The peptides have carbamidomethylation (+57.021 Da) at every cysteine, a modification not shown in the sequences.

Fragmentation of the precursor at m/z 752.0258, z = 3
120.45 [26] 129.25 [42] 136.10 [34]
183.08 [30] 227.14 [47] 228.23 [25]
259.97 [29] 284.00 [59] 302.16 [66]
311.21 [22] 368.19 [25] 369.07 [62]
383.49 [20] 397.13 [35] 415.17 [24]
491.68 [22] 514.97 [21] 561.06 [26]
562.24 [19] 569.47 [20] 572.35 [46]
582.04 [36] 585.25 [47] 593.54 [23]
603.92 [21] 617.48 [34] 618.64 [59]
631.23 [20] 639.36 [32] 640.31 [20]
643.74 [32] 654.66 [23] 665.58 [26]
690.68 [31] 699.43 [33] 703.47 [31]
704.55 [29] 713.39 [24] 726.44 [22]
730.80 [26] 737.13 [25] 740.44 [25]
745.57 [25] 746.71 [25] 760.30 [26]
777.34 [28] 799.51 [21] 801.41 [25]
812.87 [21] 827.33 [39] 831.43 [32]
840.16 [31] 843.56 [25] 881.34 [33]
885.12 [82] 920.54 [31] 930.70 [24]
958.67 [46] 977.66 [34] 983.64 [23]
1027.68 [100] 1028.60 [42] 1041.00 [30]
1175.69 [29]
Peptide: EGDLADGFYMQPTVFKGHNK [strong]
Mods: none | Elemental formula: C101H148N26O31S | Calculated mass: 2253.0525 Da | Precursor mass error: +1.4 ppm | Matched intensity: 31% | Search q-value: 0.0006 | Species: Methylorubrum extorquens | Precursor neutral mass: 2253.056 Da | Residues the ladder does not order: E1-D3, D6-Y9, M10-Q11, T13-H18
Labelled peaks:
- y8, 930.70
- y9, 1027.68
- y11^2, 643.74
- y15^2, 885.12
- y16^2, 920.54
- b3, 302.16
- b4, 415.17
- b18^3, 665.58
- b19^3, 703.47
- y10-H2O^2, 569.47
- b4-H2O, 397.13
- a8, 777.34
- b13^2 or y6-NH3, 713.39
- y14^2 or b15-H2O^2, 827.33
- imm. Y, 136.10
- y9 iso1, 1028.60

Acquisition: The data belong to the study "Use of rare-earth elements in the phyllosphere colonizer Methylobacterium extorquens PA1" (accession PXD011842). Organism(s): Methylorubrum extorquens PA1. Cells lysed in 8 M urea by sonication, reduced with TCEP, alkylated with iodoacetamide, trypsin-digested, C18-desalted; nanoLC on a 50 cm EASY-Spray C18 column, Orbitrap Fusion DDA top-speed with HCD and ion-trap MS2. Sample conditions: strain: PA1; material: bacterial cells. Cleavage enzyme: trypsin. MS/MS on Orbitrap Fusion, fragmentation by HCD. Fragment masses are of low resolution, good to about 0.5 m/z.